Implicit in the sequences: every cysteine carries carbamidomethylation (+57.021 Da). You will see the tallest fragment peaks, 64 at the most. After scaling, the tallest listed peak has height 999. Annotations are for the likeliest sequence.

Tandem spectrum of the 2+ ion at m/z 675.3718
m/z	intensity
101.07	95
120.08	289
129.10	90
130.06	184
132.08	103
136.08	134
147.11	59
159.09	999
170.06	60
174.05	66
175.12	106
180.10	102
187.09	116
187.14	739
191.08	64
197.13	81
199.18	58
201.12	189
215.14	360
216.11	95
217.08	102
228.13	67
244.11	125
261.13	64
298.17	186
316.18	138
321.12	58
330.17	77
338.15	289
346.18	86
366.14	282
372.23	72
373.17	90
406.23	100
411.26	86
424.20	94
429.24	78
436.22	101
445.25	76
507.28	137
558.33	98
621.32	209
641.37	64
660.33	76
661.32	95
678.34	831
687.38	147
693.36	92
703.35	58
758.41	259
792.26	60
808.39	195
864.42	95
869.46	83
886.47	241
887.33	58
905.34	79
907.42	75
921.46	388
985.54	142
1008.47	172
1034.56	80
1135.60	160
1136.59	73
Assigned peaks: 187.14 a2, 921.46 y9, 215.14 b2, 808.39 y8, 298.17 b3-H2O, 1135.60 y11, 316.18 b3, 436.22 y4, 693.36 y7, 129.10 y1-H2O, 411.26 b4-H2O, 197.13 b2-H2O, 1034.56 y10, 228.13 internal GIG, 147.11 y1
Ranking:
* TLTIIDSGIGMTK (prob. 99%)
Elemental formula: C58H104N14O20S | Precursor mass error: +1.4 ppm | Bond coverage: 7 of 12 | Measured neutral mass: 1348.729 Da | Cleavage: one end was not made by the enzyme | Stretches of unproven order: T1-L2, S7-I9, G10-T12

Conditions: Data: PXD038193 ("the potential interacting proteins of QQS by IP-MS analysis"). organism=Arabidopsis thaliana. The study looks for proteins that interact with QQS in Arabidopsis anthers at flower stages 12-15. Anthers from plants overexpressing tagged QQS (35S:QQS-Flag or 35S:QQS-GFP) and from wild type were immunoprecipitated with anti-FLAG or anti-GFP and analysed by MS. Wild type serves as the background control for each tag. Sample details: material: anthers; time: flower stage 12-15; genotype: QQS overexpression (35S:QQS-GFP); extract: anti-GFP immunoprecipitation. Digestion protease: trypsin. The measurements used LTQ as the mass spectrometer and HCD for fragmentation.